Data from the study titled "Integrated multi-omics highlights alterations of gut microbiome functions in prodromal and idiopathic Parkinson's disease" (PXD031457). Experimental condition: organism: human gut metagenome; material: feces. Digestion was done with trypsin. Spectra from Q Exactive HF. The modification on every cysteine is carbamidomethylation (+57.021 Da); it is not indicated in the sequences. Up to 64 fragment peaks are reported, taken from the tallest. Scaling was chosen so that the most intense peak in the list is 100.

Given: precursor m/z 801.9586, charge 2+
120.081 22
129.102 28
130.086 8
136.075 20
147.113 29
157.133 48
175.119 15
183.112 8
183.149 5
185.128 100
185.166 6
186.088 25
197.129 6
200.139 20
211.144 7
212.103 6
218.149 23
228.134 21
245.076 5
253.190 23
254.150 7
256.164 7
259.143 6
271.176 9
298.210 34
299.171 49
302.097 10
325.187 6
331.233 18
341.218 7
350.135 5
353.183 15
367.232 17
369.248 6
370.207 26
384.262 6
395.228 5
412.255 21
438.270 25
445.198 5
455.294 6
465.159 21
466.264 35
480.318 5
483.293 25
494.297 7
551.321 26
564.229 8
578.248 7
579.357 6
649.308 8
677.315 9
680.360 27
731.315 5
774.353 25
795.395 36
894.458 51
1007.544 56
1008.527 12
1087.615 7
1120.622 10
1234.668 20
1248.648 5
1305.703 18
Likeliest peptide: IAIANILVDEGYIAK
Est. probability: 0.99
Calculated mass: 1601.9029 Da; Matched intensity: 74%; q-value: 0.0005
Explained peaks:
120.081 22 none
129.102 28 y1-H2O+
130.086 8 y1-NH3+
136.075 20 imm Y
147.113 29 y1+
157.133 48 a2+
175.119 15 none
183.112 8 none
183.149 5 none
185.128 100 b2+
185.166 6 none
186.088 25 int. AN
197.129 6 none
200.139 20 y2-H2O+
211.144 7 none
212.103 6 none
218.149 23 y2+
228.134 21 int. NI
245.076 5 int. DE
253.190 23 none
254.150 7 none
256.164 7 int. AIA
259.143 6 none
271.176 9 none
298.210 34 b3+
299.171 49 int. IAN
302.097 10 int. DEG
325.187 6 none
331.233 18 y3+
341.218 7 int. NIL
350.135 5 int. EGY
353.183 15 none
367.232 17 none
369.248 6 b4+
370.207 26 int. AIAN
384.262 6 none
395.228 5 none
412.255 21 int. IANI
438.270 25 none
445.198 5 none
455.294 6 a5+
465.159 21 int. DEGY
466.264 35 b5-NH3+
480.318 5 none
483.293 25 b5+
494.297 7 y4+
551.321 26 y5+
564.229 8 none
578.248 7 none
579.357 6 none
649.308 8 none
677.315 9 none
680.360 27 y6+
731.315 5 none
774.353 25 none
795.395 36 y7+
894.458 51 y8+
1007.544 56 y9+
1008.527 12 none
1087.615 7 none
1120.622 10 y10+
1234.668 20 y11+
1248.648 5 none
1305.703 18 y12+